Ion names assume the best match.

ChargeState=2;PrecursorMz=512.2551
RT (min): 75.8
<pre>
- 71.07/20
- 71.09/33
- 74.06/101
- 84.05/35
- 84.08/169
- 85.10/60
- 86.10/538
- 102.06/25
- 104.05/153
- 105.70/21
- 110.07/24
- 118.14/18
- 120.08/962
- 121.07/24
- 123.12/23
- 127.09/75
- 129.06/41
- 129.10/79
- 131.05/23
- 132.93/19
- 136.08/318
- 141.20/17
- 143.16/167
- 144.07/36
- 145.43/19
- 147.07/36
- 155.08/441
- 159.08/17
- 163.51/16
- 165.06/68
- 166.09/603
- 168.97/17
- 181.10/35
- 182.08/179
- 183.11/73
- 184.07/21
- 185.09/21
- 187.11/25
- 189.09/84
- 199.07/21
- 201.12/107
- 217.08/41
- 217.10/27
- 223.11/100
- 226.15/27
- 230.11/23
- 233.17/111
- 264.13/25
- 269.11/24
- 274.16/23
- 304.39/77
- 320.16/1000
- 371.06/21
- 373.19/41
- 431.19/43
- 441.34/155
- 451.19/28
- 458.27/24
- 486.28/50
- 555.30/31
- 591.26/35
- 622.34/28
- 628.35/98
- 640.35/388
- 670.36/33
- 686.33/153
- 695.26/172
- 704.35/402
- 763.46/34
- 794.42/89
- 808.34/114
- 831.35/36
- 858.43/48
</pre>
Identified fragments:
y1 +F	166.09
y2 +G	223.11
y3 +P	320.16
b3 +M[Oxidation]PK	373.19
b4 +I	486.28
b6 +SM	704.35
b8 +PG	858.43
b2-CH4SO	181.10
b5-H2O	555.30
b6-CH4SO	640.35
b6-H2O	686.33
a2	217.10
int(PG-CO)	127.09
int(PG)	155.08
int(IS-H2O)	183.11
int(IS)	201.12
int(PK)	226.15
imm. K-NH3	84.08
imm. L/I	86.10
imm. M	104.05
imm. F	120.08
Best hit: M[Oxidation]PKISMPGF
Certainty: 99%
Close rivals: none close
Modifications: oxidation on M1
Formula: C46H74N10O12S2
Calculated monoisotopic mass: 1022.4929 Da
Precursor mass error: +2.7 ppm
Explained intensity: 66%
Backbone bonds with an ion: 5 of 8
Protein: Neuroblast differentiation-associated protein AHNAK (AHNAK, Q09666)
Protein's organism: Homo sapiens
Neutral mass: 1022.496 Da
Residues the ladder does not order: M1-K3, S5-M6

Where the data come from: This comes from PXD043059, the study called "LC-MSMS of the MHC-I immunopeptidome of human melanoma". Derived from Homo sapiens. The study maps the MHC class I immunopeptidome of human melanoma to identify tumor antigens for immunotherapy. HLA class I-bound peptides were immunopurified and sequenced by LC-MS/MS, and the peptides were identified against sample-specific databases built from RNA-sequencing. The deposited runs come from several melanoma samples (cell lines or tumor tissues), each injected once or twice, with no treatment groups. Sample conditions: extract: MHC class I immunoprecipitated peptides. Was there a digestion step? No, the peptides were measured without protease treatment. Acquired on orbitrap.